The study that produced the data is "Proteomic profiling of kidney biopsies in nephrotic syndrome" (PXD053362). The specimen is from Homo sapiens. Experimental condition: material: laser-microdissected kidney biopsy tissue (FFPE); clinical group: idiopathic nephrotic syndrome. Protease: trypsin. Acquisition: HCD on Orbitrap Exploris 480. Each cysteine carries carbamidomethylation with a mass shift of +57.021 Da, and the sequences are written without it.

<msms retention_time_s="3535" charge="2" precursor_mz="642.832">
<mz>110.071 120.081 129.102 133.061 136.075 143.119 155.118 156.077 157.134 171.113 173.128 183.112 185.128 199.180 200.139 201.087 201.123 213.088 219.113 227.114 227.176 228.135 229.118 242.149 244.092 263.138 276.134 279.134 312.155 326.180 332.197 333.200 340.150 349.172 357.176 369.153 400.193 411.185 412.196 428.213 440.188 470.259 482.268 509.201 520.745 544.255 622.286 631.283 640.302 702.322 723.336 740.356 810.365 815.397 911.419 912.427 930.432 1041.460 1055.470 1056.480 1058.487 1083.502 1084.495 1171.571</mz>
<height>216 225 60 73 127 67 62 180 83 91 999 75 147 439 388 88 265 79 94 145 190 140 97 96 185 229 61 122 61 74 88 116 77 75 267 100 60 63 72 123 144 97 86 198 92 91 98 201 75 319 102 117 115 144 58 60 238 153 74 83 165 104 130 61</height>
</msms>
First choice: ILQDIASGSHPF - very strong
Molecular formula: C58H89N15O18; Calculated mass: 1283.6510 Da; Share of listed intensity explained: 38%; Bonds covered: 9 of 11; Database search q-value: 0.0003; Taxon: Homo sapiens; Measured neutral mass: 1283.649 Da; Termini: one end was not made by the enzyme; Stretches of unproven order: G8-S9, P11-F12
Peak identities: 110.071 [immonium H]; 120.081 [immonium F]; 199.180 [a2]; 227.176 [b2]; 263.138 [y2]; 357.176 [int. LQD]; 369.153 [int. SGSH]; 400.193 [y3]; 428.213 [int. QDIA]; 470.259 [b4]; 520.745 [y10-H2O(2+)]; 544.255 [y5]; 631.283 [y6]; 702.322 [y7]; 815.397 [y8]; 912.427 [y9-H2O]; 930.432 [y9]; 1041.460 [y10-NH3]; 1058.487 [y10]; 1171.571 [y11]